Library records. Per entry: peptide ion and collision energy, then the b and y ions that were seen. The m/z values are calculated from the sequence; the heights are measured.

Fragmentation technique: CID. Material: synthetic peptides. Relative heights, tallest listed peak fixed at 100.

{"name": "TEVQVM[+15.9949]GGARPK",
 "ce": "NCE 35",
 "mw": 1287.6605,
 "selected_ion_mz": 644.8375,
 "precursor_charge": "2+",
 "peakList": {"231.098": [23, "b(2)+"],"244.166": [12, "y(2)+"],"293.177": [1, "y(6)++"],"330.166": [13, "b(3)+"],"366.695": [1, "y(7)++"],"400.267": [10, "y(3)+"],"416.229": [3, "y(8)++"],"458.225": [16, "b(4)+"],"471.304": [12, "y(4)+"],"480.258": [17, "y(9)++"],"523.258": [5, "b(10)++"],"528.325": [9, "y(5)+"],"529.792": [100, "y(10)++"],"557.293": [12, "b(5)+"],"571.785": [1, "b(11)++"],"585.347": [52, "y(6)+"],"594.314": [8, "y(11)++"],"704.328": [5, "b(6)+"],"732.382": [56, "y(7)+"],"761.350": [1, "b(7)+"],"818.371": [1, "b(8)+"],"831.451": [48, "y(8)+"],"889.408": [3, "b(9)+"],"959.509": [25, "y(9)+"],"1045.510": [30, "b(10)+"],"1058.578": [11, "y(10)+"],"1142.562": [1, "b(11)+"],"1187.620": [1, "y(11)+"]}}

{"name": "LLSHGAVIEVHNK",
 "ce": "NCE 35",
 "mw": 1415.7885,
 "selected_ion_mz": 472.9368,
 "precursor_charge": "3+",
 "peakList": {"147.113": [1, "y(1)+"],"226.137": [1, "b(4)++"],"227.175": [7, "b(2)+"],"249.145": [3, "y(4)++"],"261.156": [5, "y(2)+"],"290.166": [1, "b(6)++"],"313.666": [2, "y(5)++"],"314.207": [1, "b(3)+"],"339.700": [2, "b(7)++"],"370.208": [9, "y(6)++"],"396.242": [1, "b(8)++"],"398.215": [9, "y(3)+"],"419.743": [2, "y(7)++"],"451.266": [2, "b(4)+"],"455.261": [5, "y(8)++"],"483.772": [2, "y(9)++"],"497.283": [9, "y(4)+"],"508.288": [1, "b(5)+"],"552.301": [10, "y(10)++"],"578.827": [9, "b(11)++"],"579.325": [5, "b(6)+"],"595.817": [100, "y(11)++"],"626.326": [17, "y(5)+"],"635.849": [3, "b(12)++"],"652.359": [16, "y(12)++"],"678.393": [15, "b(7)+"],"739.410": [5, "y(6)+"],"791.477": [3, "b(8)+"],"838.478": [1, "y(7)+"],"909.515": [1, "y(8)+"],"920.520": [3, "b(9)+"],"966.537": [2, "y(9)+"],"1019.588": [1, "b(10)+"]}}

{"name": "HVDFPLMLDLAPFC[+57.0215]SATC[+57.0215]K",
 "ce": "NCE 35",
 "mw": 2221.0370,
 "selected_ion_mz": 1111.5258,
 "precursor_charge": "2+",
 "peakList": {"352.162": [4, "b(3)+"],"408.191": [2, "y(3)+"],"479.228": [1, "y(4)+"],"499.230": [13, "b(4)+"],"521.228": [1, "y(9)++"],"566.260": [5, "y(5)+"],"591.305": [1, "b(10)++"],"596.283": [1, "b(5)+"],"635.284": [1, "y(11)++"],"675.350": [1, "b(12)++"],"709.367": [7, "b(6)+"],"726.291": [5, "y(6)+"],"757.346": [1, "y(13)++"],"840.407": [14, "b(7)+"],"862.414": [2, "y(15)++"],"872.415": [1, "b(15)++"],"873.359": [3, "y(7)+"],"935.949": [4, "y(16)++"],"953.491": [24, "b(8)+"],"958.458": [1, "b(17)++"],"970.412": [100, "y(8)+"],"993.462": [1, "y(17)++"],"1038.473": [2, "b(18)++"],"1041.449": [34, "y(9)+"],"1068.518": [36, "b(9)+"],"1154.533": [35, "y(10)+"],"1181.602": [24, "b(10)+"],"1252.639": [73, "b(11)+"],"1269.560": [30, "y(11)+"],"1349.692": [1, "b(12)+"],"1382.644": [20, "y(12)+"],"1496.761": [4, "b(13)+"],"1513.685": [12, "y(13)+"],"1626.769": [3, "y(14)+"],"1656.791": [2, "b(14)+"],"1723.822": [31, "y(15)+"],"1743.823": [2, "b(15)+"],"1814.860": [2, "b(16)+"],"1870.890": [11, "y(16)+"],"1915.908": [2, "b(17)+"],"1985.917": [13, "y(17)+"]}}

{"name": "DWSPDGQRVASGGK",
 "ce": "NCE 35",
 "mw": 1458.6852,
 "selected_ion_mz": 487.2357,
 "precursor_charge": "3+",
 "peakList": {"147.113": [2, "y(1)+"],"204.134": [1, "y(2)+"],"210.116": [1, "y(5)++"],"261.156": [1, "y(3)+"],"302.114": [100, "b(2)+"],"337.701": [3, "y(7)++"],"348.188": [2, "y(4)+"],"389.146": [29, "b(3)+"],"401.730": [2, "y(8)++"],"419.225": [3, "y(5)+"],"486.198": [1, "b(4)+"],"487.754": [1, "y(10)++"],"518.293": [3, "y(6)+"],"521.241": [2, "b(9)++"],"600.276": [5, "b(11)++"],"601.225": [5, "b(5)+"],"628.786": [2, "b(12)++"],"657.297": [46, "b(13)++"],"658.247": [6, "b(6)+"],"674.394": [3, "y(7)+"],"786.305": [1, "b(7)+"],"802.453": [1, "y(8)+"],"859.474": [1, "y(9)+"],"942.406": [1, "b(8)+"],"974.501": [1, "y(10)+"],"1041.475": [1, "b(9)+"],"1071.554": [1, "y(11)+"],"1199.544": [1, "b(11)+"]}}

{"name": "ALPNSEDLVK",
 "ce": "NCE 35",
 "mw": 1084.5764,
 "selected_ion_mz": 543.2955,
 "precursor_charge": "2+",
 "peakList": {"185.128": [12, "b(2)+"],"246.181": [1, "y(2)+"],"282.181": [1, "b(3)+"],"302.171": [1, "y(5)++"],"345.687": [1, "y(6)++"],"359.265": [2, "y(3)+"],"396.224": [1, "b(4)+"],"402.709": [1, "y(7)++"],"474.292": [2, "y(4)+"],"483.256": [1, "b(5)+"],"507.777": [3, "y(9)++"],"603.335": [2, "y(5)+"],"612.299": [1, "b(6)+"],"690.367": [5, "y(6)+"],"727.326": [1, "b(7)+"],"804.410": [5, "y(7)+"],"840.410": [1, "b(8)+"],"901.463": [100, "y(8)+"],"939.478": [6, "b(9)+"]}}

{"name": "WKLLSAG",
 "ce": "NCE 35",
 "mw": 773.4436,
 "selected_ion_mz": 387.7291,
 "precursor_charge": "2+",
 "peakList": {"147.076": [19, "y(2)+"],"234.108": [29, "y(3)+"],"271.178": [3, "b(4)++"],"294.689": [2, "y(6)++"],"315.182": [31, "b(2)+"],"347.193": [8, "y(4)+"],"350.213": [100, "b(6)++"],"428.266": [6, "b(3)+"],"460.277": [32, "y(5)+"],"541.350": [49, "b(4)+"],"588.372": [40, "y(6)+"],"628.382": [28, "b(5)+"],"699.419": [13, "b(6)+"]}}

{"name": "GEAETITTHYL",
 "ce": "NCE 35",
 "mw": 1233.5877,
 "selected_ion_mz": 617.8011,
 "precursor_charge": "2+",
 "peakList": {"187.071": [7, "b(2)+"],"258.108": [10, "b(3)+"],"295.165": [30, "y(2)+"],"374.205": [1, "y(6)++"],"387.151": [17, "b(4)+"],"432.224": [20, "y(3)+"],"470.722": [9, "b(9)++"],"488.199": [13, "b(5)+"],"489.251": [4, "y(8)++"],"524.769": [19, "y(9)++"],"533.272": [31, "y(4)+"],"552.254": [26, "b(10)++"],"589.290": [8, "y(10)++"],"601.283": [56, "b(6)+"],"634.320": [100, "y(5)+"],"702.330": [13, "b(7)+"],"747.404": [28, "y(6)+"],"803.378": [8, "b(8)+"],"848.451": [48, "y(7)+"],"940.437": [59, "b(9)+"],"977.494": [16, "y(8)+"],"1048.531": [20, "y(9)+"],"1103.500": [13, "b(10)+"]}}